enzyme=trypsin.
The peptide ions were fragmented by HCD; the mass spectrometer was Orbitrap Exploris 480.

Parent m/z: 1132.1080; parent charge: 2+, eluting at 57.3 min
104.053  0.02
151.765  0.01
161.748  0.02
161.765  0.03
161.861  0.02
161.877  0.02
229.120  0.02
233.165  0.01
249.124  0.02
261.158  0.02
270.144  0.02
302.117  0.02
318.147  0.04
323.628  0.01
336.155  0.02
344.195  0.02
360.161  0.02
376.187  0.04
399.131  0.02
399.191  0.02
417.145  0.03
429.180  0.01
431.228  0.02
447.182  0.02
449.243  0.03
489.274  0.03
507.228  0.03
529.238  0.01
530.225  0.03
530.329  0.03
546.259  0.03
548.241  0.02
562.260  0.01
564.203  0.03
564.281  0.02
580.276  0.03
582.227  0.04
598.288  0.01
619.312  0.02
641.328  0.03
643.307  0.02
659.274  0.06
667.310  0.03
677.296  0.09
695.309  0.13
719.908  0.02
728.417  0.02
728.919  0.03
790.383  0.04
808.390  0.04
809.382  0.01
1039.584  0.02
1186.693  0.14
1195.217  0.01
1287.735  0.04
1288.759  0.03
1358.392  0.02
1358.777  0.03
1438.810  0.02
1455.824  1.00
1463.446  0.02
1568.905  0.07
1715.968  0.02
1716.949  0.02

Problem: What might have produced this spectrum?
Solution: LDMSTFIPATPFGILELLER - very high

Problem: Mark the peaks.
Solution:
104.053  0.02 M immonium
151.765  0.01 ?
161.748  0.02 ?
161.765  0.03 ?
161.861  0.02 ?
161.877  0.02 ?
229.120  0.02 b2+
233.165  0.01 int. FI-CO
249.124  0.02 int. TF
261.158  0.02 int. FI
270.144  0.02 int. PAT
302.117  0.02 ?
318.147  0.04 int. STF-H2O
323.628  0.01 ?
336.155  0.02 int. STF
344.195  0.02 ?
360.161  0.02 b3+
376.187  0.04 ?
399.131  0.02 ?
399.191  0.02 ?
417.145  0.03 ?
429.180  0.01 b4-H2O+
431.228  0.02 ?
447.182  0.02 ?
449.243  0.03 int. STFI
489.274  0.03 ?
507.228  0.03 ?
529.238  0.01 ?
530.225  0.03 b5-H2O+
530.329  0.03 y4+
546.259  0.03 ?
548.241  0.02 b5+
562.260  0.01 ?
564.203  0.03 ?
564.281  0.02 ?
580.276  0.03 ?
582.227  0.04 ?
598.288  0.01 ?
619.312  0.02 ?
641.328  0.03 ?
643.307  0.02 ?
659.274  0.06 ?
667.310  0.03 a6+
677.296  0.09 b6-H2O+
695.309  0.13 b6+
719.908  0.02 y13-NH3++
728.417  0.02 y13++
728.919  0.03 y13++ iso1
790.383  0.04 b7-H2O+
808.390  0.04 b7+
809.382  0.01 ?
1039.584  0.02 ?
1186.693  0.14 y10+
1195.217  0.01 ?
1287.735  0.04 y11+
1288.759  0.03 ?
1358.392  0.02 ?
1358.777  0.03 y12+
1438.810  0.02 y13-NH3+
1455.824  1.00 y13+
1463.446  0.02 ?
1568.905  0.07 y14+
1715.968  0.02 y15+
1716.949  0.02 ?